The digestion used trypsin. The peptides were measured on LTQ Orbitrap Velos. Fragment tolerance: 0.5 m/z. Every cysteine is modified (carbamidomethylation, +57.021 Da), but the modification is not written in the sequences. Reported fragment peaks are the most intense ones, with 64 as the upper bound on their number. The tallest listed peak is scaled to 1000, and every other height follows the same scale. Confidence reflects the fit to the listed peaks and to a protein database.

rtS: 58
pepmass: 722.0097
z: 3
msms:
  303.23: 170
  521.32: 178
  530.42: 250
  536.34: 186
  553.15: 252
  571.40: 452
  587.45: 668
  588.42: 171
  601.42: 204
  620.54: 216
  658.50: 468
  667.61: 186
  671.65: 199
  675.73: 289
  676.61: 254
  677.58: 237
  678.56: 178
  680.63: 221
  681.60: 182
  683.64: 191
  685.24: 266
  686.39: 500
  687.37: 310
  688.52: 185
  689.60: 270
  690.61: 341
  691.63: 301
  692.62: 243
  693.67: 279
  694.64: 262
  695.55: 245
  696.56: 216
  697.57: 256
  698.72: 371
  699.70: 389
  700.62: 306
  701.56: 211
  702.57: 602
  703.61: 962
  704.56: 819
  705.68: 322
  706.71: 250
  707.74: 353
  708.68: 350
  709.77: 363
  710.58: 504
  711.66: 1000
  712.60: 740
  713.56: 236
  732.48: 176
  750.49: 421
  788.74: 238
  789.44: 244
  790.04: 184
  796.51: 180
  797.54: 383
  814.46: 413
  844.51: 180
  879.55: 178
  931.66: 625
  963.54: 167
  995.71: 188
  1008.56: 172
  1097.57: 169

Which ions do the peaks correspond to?
303.23 -> y2, 521.32 -> b10 2+, 530.42 -> y4, 571.40 -> b5, 587.45 -> y5, 588.42 -> y5 isotope, 658.50 -> b6, 707.74 -> b13 2+, 732.48 -> y6-H2O, 750.49 -> y6, 789.44 -> b14 2+, 796.51 -> b8-H2O, 797.54 -> y14 2+, 814.46 -> b8, 879.55 -> y7, 931.66 -> b17 2+, 995.71 -> b18 2+, 1008.56 -> y8

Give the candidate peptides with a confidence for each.
QQQSVSGVNLDEEYGNLQR
Assignment confidence: 99%